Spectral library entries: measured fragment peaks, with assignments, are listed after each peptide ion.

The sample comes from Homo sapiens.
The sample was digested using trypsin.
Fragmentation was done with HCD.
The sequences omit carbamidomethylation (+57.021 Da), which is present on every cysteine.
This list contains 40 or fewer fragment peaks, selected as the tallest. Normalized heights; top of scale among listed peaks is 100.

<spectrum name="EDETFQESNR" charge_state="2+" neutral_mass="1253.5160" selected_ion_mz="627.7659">
<mz>102.056 110.072 120.081 129.103 130.087 133.044 136.076 175.119 199.072 203.103 213.089 215.139 217.083 221.130 227.066 230.077 245.077 258.109 289.163 328.115 356.109 376.195 421.135 439.147 457.158 470.200 471.159 505.237 506.234 559.276 609.919 615.286 616.267 633.300 634.292 763.315 780.365 881.411 882.402 1010.449</mz>
<intensity>28 12 33 11 10 14 15 24 14 14 22 12 13 10 35 11 36 9 12 11 11 35 10 36 11 8 8 80 8 14 26 13 26 96 27 12 100 48 27 10</intensity>
<label>"a1" "" "immonium F" "" "" "" "" "y1" "" "" "" "" "a2" "" "b2-H2O" "" "b2" "QE internal" "y2" "" "b3-H2O" "y3" "" "" "b4-H2O" "" "" "y4" "" "" "" "y5-H2O" "y5-NH3" "y5" "" "" "y6" "y7" "" "y8"</label>
</spectrum>
How sure: near certain, 99%

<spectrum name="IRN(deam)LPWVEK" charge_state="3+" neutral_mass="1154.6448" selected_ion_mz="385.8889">
<mz>110.071 120.080 129.102 130.086 134.993 136.075 147.113 159.091 159.115 169.133 193.113 201.124 211.145 226.538 229.118 235.658 237.990 241.640 244.164 253.165 258.142 276.155 281.978 284.140 286.155 300.131 313.232 329.680 330.182 357.222 375.223 383.203 413.205 470.308 498.301 561.301 658.360 661.546 750.420 922.377</mz>
<intensity>6 24 22 23 6 24 30 5 4 6 6 7 6 4 5 10 12 6 6 8 41 19 10 20 8 8 5 8 9 7 38 6 5 26 100 37 7 5 6 6</intensity>
<label>"" "" "y1-H2O" "y1-NH3" "" "" "y1" "immonium W" "" "" "b3(2+)" "N(deam)L-CO internal" "LP internal" "" "N(deam)L internal" "" "" "" "" "b2-NH3" "y2-H2O" "y2" "" "PW internal" "WV internal" "" "" "y5(2+)" "" "a3" "y3" "" "" "a4" "b4" "y4" "y5" "" "" ""</label>
</spectrum>
How sure: near certain, 99%